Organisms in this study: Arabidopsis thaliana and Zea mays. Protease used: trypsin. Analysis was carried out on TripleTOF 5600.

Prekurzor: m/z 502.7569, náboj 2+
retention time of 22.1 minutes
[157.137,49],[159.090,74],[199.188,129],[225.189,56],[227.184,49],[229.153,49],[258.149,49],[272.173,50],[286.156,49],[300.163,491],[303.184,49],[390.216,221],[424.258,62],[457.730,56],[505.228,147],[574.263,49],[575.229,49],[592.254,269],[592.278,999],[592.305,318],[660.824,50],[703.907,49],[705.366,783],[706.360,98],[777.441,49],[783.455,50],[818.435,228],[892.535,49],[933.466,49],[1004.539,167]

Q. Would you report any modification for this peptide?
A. The answer is no.

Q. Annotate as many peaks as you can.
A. 272.173: a3 | 286.156: y2-NH3 | 300.163: b3 | 303.184: y2 | 390.216: y3 | 505.228: y4 | 574.263: y5-H2O | 575.229: y5-NH3 | 592.278: y5 | 705.366: y6 | 706.360: y6 isotope | 818.435: y7 | 933.466: y8

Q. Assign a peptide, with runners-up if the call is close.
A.
1. ADLLSDSQR (confidence 99%)

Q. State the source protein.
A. Putative ATP synthase 24 kDa subunit mitochondrial (ZEAMMB73_Zm00001d053983, A0A1D6QU19, Zea mays), residues 113 to 121; it is shared, with other genes numbering 7.

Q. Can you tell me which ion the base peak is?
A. m/z: 592.278 | Ion: y5 | Description: the last 5 residues (SDSQR), charge 1+